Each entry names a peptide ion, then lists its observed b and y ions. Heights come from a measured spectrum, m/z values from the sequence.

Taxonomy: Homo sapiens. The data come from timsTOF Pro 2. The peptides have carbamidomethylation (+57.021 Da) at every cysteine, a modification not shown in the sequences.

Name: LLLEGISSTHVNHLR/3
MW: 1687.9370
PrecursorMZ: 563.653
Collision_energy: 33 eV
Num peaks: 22
227.175 210 b2
288.203 596 y2
340.259 437 b3
425.262 443 y3
469.302 233 b4
482.260 568 y8^2+
525.776 375 y9^2+
526.293 426 b10^2+
539.305 358 y4
582.318 641 y10^2+
610.828 999 y11^2+
638.373 919 y5
675.350 517 y12^2+
731.892 392 y13^2+
775.432 590 y6
788.434 477 y14^2+
876.480 261 y7
963.512 670 y8
1050.544 585 y9
1051.578 255 b10
1163.628 227 y10
1220.649 216 y11

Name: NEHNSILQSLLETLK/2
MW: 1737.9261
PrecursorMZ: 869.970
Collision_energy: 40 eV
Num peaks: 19
361.245 599 y3
381.152 799 b3
490.287 999 y4
495.195 608 b4
582.227 454 b5
603.371 726 y5
695.311 200 b6
716.455 445 y6
803.487 327 y7
808.395 581 b7
931.546 472 y8
936.453 427 b8
1044.630 254 y9
1136.569 327 b10
1157.714 445 y10
1249.654 572 b11
1358.789 200 y12
1378.696 345 b12
1479.744 500 b13

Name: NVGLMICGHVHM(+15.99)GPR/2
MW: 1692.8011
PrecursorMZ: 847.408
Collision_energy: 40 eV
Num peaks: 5
271.140 792 b3
384.224 413 b4
712.356 999 y6
849.415 873 y7
1066.467 689 y9

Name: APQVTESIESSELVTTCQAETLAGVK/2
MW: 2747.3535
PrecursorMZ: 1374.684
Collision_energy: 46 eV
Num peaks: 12
374.240 819 y4
588.372 884 y6
626.314 999 b6
826.430 871 b8
955.473 115 b9
1076.541 371 y10
1129.537 704 b11
1177.588 500 y11
1278.636 128 y12
1371.664 461 b13
1470.732 602 b14
1490.788 115 y14

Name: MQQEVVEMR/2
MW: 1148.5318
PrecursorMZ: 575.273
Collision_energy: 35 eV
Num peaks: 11
260.106 275 b2
306.159 535 y2
388.165 480 b3
435.202 325 y3
517.208 385 b4
534.270 999 y4
616.276 140 b5
633.339 250 y5
762.381 519 y6
890.440 285 y7
1018.499 320 y8

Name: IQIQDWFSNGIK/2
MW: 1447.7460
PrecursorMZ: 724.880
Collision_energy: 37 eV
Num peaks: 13
242.150 999 b2
431.261 362 y4
483.293 39 b4
518.293 250 y5
598.320 116 b5
665.362 310 y6
784.399 228 b6
851.441 245 y7
931.467 77 b7
966.468 577 y8
1018.499 103 b8
1094.526 164 y9
1207.611 224 y10

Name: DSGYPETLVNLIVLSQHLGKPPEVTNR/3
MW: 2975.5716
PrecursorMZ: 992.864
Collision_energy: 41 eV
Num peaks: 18
260.088 633 b3
423.151 920 b4
489.278 831 y4
520.204 564 b5
649.246 682 b6
812.426 228 y7
837.968 959 y15^2+
894.510 594 y16^2+
997.543 376 y9
1008.073 623 y18^2+
1057.608 89 y19^2+
1110.627 524 y10
1114.150 633 y20^2+
1164.674 999 y21^2+
1189.573 178 b11
1229.195 178 y22^2+
1277.721 712 y23^2+
1387.764 583 y25^2+

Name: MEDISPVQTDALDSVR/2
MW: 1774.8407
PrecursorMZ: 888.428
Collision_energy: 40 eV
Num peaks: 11
376.117 948 b3
476.246 704 y4
489.201 282 b4
576.233 781 b5
772.355 307 b7
876.442 833 y8
900.413 666 b8
1004.501 730 y9
1103.569 999 y10
1200.622 666 y11
1287.654 320 y12

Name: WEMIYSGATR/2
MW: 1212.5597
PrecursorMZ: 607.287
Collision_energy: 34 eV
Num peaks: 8
316.129 485 b2
491.257 941 y5
560.254 437 b4
654.321 999 y6
767.405 223 y7
898.445 689 y8
1027.488 369 y9
1039.455 359 b9

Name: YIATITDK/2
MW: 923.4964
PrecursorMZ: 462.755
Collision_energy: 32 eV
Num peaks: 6
262.140 791 y2
363.187 999 y3
476.271 573 y4
577.319 973 y5
648.356 834 y6
761.440 791 y7